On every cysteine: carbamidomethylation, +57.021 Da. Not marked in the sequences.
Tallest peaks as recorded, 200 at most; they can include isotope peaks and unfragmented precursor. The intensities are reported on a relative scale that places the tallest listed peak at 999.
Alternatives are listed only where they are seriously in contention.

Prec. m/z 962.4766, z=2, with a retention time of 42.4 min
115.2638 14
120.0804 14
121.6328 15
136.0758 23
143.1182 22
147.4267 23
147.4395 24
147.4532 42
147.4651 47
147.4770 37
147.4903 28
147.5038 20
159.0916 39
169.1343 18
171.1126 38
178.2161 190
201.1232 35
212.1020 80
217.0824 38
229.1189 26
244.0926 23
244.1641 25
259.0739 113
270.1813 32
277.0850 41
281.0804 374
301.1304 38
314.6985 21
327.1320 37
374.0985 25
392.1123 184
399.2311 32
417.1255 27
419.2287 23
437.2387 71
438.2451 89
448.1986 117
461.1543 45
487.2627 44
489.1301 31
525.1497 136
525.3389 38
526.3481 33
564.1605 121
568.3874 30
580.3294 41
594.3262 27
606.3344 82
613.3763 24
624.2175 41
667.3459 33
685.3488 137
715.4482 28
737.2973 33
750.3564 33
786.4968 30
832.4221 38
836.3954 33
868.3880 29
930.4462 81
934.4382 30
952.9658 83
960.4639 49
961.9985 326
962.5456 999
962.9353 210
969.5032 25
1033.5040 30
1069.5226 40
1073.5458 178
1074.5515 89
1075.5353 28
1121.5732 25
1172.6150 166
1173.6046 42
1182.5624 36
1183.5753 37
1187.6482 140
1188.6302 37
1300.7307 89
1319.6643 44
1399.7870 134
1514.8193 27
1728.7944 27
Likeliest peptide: AVVESQAFKNILVDEM(ox)D
Chance of being right: 99%
Elemental formula: C83H134N20O30S
Calculated monoisotopic mass: 1922.9295 Da
Matched intensity: 26%
Bonds covered: 10 of 16
Observed mass: 1922.939 Da
Fragment ions: 120.0804 -> imm(F) | 143.1182 -> a2 | 171.1126 -> b2 | 217.0824 -> y2-CH4SO | 270.1813 -> b3 | 281.0804 -> y2 | 392.1123 -> y3-H2O | 399.2311 -> b4 | 461.1543 -> y4-CH4SO | 525.1497 -> y4 | 594.3262 -> b11²⁺ | 624.2175 -> y5 | 667.3459 -> b7-H2O | 685.3488 -> b7 | 737.2973 -> y6 | 832.4221 -> b8 | 1187.6482 -> b11 | 1300.7307 -> b12 | 1399.7870 -> b13 | 1514.8193 -> b14

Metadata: Conditions of this sample: run type: standard; material: synthetic tryptic peptide pool. Peptides were fragmented with HCD and the spectra were recorded on Orbitrap Fusion ETD. These are synthetic peptides, not a digest.